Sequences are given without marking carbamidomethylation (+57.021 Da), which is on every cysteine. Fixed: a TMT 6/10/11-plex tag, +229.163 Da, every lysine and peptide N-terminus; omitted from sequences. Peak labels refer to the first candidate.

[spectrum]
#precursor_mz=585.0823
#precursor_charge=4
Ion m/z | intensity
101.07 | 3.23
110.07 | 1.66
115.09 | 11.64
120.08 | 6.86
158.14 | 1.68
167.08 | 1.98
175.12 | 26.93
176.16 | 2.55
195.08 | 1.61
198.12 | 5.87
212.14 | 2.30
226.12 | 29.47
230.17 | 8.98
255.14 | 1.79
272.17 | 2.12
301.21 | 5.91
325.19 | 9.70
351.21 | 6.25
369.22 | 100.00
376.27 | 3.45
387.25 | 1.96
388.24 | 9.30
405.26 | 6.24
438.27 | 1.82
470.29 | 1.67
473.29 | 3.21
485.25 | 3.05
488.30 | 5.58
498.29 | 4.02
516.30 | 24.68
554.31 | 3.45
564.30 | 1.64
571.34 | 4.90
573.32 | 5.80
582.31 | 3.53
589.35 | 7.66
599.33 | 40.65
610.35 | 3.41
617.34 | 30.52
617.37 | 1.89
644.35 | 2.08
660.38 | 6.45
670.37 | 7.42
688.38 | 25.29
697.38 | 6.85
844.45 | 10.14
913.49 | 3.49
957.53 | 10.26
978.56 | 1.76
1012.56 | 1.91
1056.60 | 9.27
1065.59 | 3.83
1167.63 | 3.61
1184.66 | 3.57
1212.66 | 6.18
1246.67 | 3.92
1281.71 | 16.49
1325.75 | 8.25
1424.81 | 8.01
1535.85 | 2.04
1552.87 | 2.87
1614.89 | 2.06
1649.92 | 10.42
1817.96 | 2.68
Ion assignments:
y1 175.12
y2 272.17
y3 369.22
y6 978.56
y7 1065.59
y8 1212.66
y9 1325.75
y10 1424.81
y11 1552.87
y12 1649.92
b1 301.21
b2 388.24
b3 516.30
b4 617.34
b5 688.38
b7 913.49
b8 1012.56
y2-NH3 255.14
y3-H2O 351.21
y11-NH3 1535.85
b3-H2O 498.29
b4-H2O 599.33
b5-H2O 670.37
a3 488.30
a4 589.35
a5 660.38
internal PQ-CO 198.12
internal PQ 226.12
internal PQV 325.19
internal PQVL 438.27
internal KD 473.29
internal HKD 610.35
internal SHKD 697.38
imm Q 101.07
imm H 110.07
imm F 120.08
tag ion 230.17
Hits:
#1 ASQTAPQVLFSHKDPPR	confident
Molecular formula: C99[13C]8H171N27[15N]2O29 | Theoretical neutral mass: 2336.3007 Da | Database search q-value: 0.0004 | From protein: Arp2/3 complex 34 kDa subunit (NEMVEDRAFT_v1g241492, A7RY65)

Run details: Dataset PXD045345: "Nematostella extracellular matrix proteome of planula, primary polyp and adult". The sample was taken from Nematostella vectensis. Sample details: material: decellularized mesoglea (extracellular matrix). Enzymatic digestion was performed using trypsin. Spectra from Q Exactive.